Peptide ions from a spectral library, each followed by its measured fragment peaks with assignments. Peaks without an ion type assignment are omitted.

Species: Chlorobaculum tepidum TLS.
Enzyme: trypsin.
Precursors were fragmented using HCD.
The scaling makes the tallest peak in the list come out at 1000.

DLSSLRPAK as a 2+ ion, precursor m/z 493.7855
> (201.123 | 1000) a2
> (758.452 | 921) y7
> (671.420 | 249) y6
> (229.118 | 225) b2
> (379.730 | 92) y7(2+)
> (584.388 | 85) y5
> (315.203 | 73) y3
> (444.257 | 68) internal-SSLR
> (471.304 | 53) y4
> (436.272 | 47) y8(2+)
> (740.441 | 47) y7-H2O
> (741.427 | 45) y7-NH3
> (298.140 | 34) b3-H2O
> (812.461 | 29) a8
> (672.366 | 27) b6
> (316.151 | 26) b3
> (840.456 | 25) b8
> (218.150 | 22) y2
> (484.780 | 20) p-H2O(2+)
> (370.725 | 20) y7-H2O(2+)
> (336.214 | 20) y6(2+)
Probability correct: 0.99

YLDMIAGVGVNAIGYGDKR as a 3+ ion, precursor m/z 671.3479
> (249.159 | 1000) a2
> (695.347 | 850) y6
> (303.214 | 827) y2
> (392.182 | 718) b3
> (1149.600 | 604) y11
> (993.510 | 582) y9
> (808.431 | 416) y7
> (277.154 | 345) b2
> (688.868 | 325) y14(2+)
> (879.468 | 299) y8
> (1305.692 | 297) y13
> (360.159 | 295) internal-LDM
> (1376.724 | 275) y14
> (247.074 | 257) internal-DM
> (868.447 | 189) y17(2+)
> (653.346 | 166) y13(2+)
> (341.217 | 163) internal-IAGV
> (219.080 | 133) internal-DM-CO
> (638.326 | 122) y5
> (285.155 | 109) internal-VNA
> (242.150 | 108) internal-IAG
> (475.263 | 103) y4
> (214.118 | 100) internal-VN
> (745.410 | 98) y15(2+)
> (201.124 | 98) internal-LD-CO
> (229.118 | 85) internal-LD
> (575.807 | 82) y11(2+) M+1
> (523.223 | 82) b4
> (575.307 | 81) y11(2+)
Probability correct: 0.99

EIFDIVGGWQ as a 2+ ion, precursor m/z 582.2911
> (215.139 | 1000) a2
> (376.187 | 748) internal-IFD
> (487.218 | 431) b4-H2O
> (505.230 | 420) b4
> (333.155 | 358) y2
> (243.134 | 343) b2
> (301.129 | 339) internal-GGW
> (400.198 | 207) internal-VGGW
> (447.198 | 194) y4
> (316.129 | 177) y2-NH3
> (546.268 | 156) y5
Probability correct: 0.99